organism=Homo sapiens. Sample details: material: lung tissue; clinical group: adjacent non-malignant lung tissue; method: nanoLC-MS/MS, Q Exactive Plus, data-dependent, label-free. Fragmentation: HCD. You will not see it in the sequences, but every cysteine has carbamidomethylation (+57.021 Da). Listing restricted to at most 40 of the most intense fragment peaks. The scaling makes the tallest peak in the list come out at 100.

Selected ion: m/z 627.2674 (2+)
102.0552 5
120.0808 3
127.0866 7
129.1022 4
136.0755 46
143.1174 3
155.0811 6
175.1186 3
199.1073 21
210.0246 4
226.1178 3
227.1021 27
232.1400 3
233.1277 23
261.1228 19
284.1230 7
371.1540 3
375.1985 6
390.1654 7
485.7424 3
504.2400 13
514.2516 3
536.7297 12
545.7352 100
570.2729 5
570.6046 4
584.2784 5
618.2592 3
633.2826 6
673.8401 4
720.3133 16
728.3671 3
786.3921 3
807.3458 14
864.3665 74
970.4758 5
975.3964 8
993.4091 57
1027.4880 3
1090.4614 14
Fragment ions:
y(3)	375.1985
y(4)	504.2400
y(5)	633.2826
y(6)	720.3133
y(7)	807.3458
y(8)	864.3665
y(9)	993.4091
y(10)	1090.4614
y(10)^2+	545.7352
b(2)	261.1228
b(3)	390.1654
y(9)-H2O	975.3964
y(10)-H2O^2+	536.7297
a(2)	233.1277
precursor-H2O^2+	618.2592
PE-CO internal	199.1073
PE internal	227.1021
PEG internal	284.1230
PEGS internal	371.1540
imm(E)	102.0552
imm(Y)	136.0755
Candidate: YPEGSSEEREA, 0.99
Formula: C51H76N14O23 | Monoisotopic mass: 1252.5208 Da | Error: -0.4 ppm | Bond coverage: 8 of 10 | From protein: Protein-glutamine gamma-glutamyltransferase 2 (TGM2, P21980) | Organism: Homo sapiens | Order not shown by the fragments: R9-A11